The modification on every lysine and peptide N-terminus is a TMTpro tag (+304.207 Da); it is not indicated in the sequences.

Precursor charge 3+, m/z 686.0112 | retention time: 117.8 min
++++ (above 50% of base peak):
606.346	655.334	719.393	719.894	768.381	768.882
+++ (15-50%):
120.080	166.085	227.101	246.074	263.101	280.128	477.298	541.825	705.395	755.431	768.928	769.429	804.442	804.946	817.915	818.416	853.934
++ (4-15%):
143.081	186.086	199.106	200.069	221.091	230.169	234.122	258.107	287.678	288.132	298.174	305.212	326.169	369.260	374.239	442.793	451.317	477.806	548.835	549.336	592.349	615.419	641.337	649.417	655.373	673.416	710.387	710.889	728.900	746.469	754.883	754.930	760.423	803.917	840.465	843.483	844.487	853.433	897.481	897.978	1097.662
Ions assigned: 166.09 -> y1 +F | 280.13 -> y2 +N | 369.26 -> b1²⁺ +K | 442.79 -> b2²⁺ +F | 655.33 -> b5²⁺ +S[+79.9663]EE | 768.38 -> b7²⁺ +PE | 817.92 -> b8²⁺ +V | 853.43 -> b9²⁺ +A | 263.10 -> y2-NH3 | 541.83 -> b4-H3PO4²⁺ | 606.35 -> b5-H3PO4²⁺ | 719.39 -> b7-H3PO4²⁺ | 768.93 -> b8-H3PO4²⁺ | 804.44 -> b9-H3PO4²⁺ | 143.08 -> int AA | 186.09 -> int AN | 199.11 -> int EP-CO | 227.10 -> int EP | 326.17 -> int PEV | 120.08 -> imm(F) | 305.21 -> cleaved tag | 719.89 -> b7-H3PO4²⁺+i | 768.88 -> b7²⁺+i | 769.43 -> b8-H3PO4²⁺+i | 818.42 -> b8²⁺+i | 853.93 -> b9²⁺+i
Candidate: KFS[+79.9663]EEPEVAANF [near certain]
Chemical formula: C78[13C]14H141N16[15N]4O30P
Monoisotopic mass: 2055.0211 Da
Precursor mass error: -4.5 ppm
Backbone bonds with an ion: 8 of 11

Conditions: Recorded for this sample: fraction: 5. Protein cleavage by trypsin. Fragmentation used: HCD.